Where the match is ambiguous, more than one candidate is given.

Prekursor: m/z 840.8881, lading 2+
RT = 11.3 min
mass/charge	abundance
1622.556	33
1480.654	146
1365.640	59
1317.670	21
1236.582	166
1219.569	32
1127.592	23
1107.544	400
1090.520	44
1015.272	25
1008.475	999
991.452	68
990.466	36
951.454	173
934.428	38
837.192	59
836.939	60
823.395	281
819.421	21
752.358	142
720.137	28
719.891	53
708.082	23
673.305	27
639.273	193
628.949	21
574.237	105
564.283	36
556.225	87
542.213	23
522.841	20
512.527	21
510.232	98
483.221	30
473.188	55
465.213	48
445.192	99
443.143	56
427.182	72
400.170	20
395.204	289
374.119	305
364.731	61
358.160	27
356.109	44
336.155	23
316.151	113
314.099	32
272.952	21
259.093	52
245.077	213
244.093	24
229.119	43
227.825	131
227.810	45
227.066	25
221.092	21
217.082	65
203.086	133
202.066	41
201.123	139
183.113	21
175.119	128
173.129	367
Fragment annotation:
175.12,y1+ +R
395.20,y3+ +GY
510.23,y4+ +D
639.27,y5+ +E
752.36,y6+ +I
823.40,y7+ +A
951.45,y8+ +Q
1008.48,y9+ +G
1107.54,y10+ +V
1236.58,y11+ +E
1365.64,y12+ +E
1480.65,y13+ +D
201.12,b2+ +SI
316.15,b3+ +D
445.19,b4+ +E
574.24,b5+ +E
673.31,b6+ +V
934.43,y8-NH3+
990.47,y9-H2O+
991.45,y9-NH3+
1090.52,y10-NH3+
1219.57,y11-NH3+
183.11,b2-H2O+
427.18,b4-H2O+
556.23,b5-H2O+
173.13,a2+
217.08,int DE-CO
221.09,int GY
227.07,int DE-H2O
229.12,int ID
245.08,int DE
259.09,int EE
356.11,int DEE-H2O
358.16,int IDE
374.12,int DEE
473.19,int DEEV
ID: SIDEEVGQAIEDGYR
Confidence in the match: very high
PTMs: none | Molecular formula: C70H109N19O29 | Theoretical neutral mass: 1679.7639 Da | Matched intensity: 82% | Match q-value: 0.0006

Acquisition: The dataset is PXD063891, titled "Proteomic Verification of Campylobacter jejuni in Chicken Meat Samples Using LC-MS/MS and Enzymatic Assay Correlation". Bacterial colonies isolated from retail chicken meat, screened with a chromogenic hippuricase assay for Campylobacter jejuni, were analysed by shotgun proteomics to verify species identity. Isolates with both positive and negative enzymatic results were included. The sample: material: bacterial colonies isolated from retail chicken meat; medium: selective agar, microaerobic, 37 °C; extract: whole-cell lysate, in-gel trypsin digest. The digest was prepared with trypsin. Data acquired on Orbitrap Exploris 240.